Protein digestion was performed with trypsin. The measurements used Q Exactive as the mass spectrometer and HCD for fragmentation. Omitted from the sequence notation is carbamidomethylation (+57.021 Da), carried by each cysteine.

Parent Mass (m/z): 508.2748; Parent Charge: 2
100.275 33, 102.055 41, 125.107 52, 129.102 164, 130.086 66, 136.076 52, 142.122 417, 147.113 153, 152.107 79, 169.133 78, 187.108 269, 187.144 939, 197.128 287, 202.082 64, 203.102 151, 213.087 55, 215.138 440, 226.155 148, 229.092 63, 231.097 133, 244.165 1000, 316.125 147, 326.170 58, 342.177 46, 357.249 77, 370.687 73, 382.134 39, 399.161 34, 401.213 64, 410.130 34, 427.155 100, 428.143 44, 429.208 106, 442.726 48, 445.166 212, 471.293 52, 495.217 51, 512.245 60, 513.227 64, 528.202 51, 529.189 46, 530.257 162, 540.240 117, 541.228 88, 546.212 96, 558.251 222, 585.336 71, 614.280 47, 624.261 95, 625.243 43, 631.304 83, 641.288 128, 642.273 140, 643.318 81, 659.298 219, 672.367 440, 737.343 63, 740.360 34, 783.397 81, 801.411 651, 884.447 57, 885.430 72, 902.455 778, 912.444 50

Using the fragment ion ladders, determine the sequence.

Precursor at m/z 508.2748 and 2+, hence neutral mass 1014.535 Da.

Reading from the C-terminal end, the y series starts at water plus a proton (19.018):
y1 147.113: +128.095 = K
y2 244.165: +97.052 = P
y3 357.249: +113.084 = L/I
y4 471.293: +114.044 = N
y5 585.336: +114.043 = N
y6 672.367: +87.031 = S
y7 801.411: +129.044 = E
y8 902.455: +101.044 = T
Spacing between the final y ion and MH+: 113.09 = L/I

b series, read from the N-terminus, beginning at a proton (1.007):
b2 215.138: +214.131 = a gap that may be L/I + T (this step gives no order)
b ion 659.298: +444.160 = an unassigned stretch
How far from the last b ion to MH+ minus water? 338.23 = an unassigned stretch

So the match is ITESNNIPK, and its mass works out to 1014.535 Da. The masses do not tell L from I, so that choice is not read from the ladders.

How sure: very strong, 99%
Peak annotations: 147.113 is y1+ | 244.165 is y2+ | 357.249 is y3+ | 471.293 is y4+ | 585.336 is y5+ | 672.367 is y6+ | 801.411 is y7+ | 401.213 is y7++ | 902.455 is y8+ | 215.138 is b2+ | 659.298 is b6+ | 129.102 is y1-H2O+ | 130.086 is y1-NH3+ | 226.155 is y2-H2O+ | 783.397 is y7-H2O+ | 884.447 is y8-H2O+ | 885.430 is y8-NH3+ | 442.726 is y8-H2O++ | 197.128 is b2-H2O+ | 326.170 is b3-H2O+ | 641.288 is b6-H2O+ | 642.273 is b6-NH3+ | 187.144 is a2+ | 631.304 is a6+ | 202.082 is int. SN | 203.102 is int. TE-CO | 213.087 is int. TE-H2O | 229.092 is int. NN | 231.097 is int. TE | 316.125 is int. SNN | 342.177 is int. NNI | 429.208 is int. SNNI | 445.166 is int. ESNN | 102.055 is imm(E)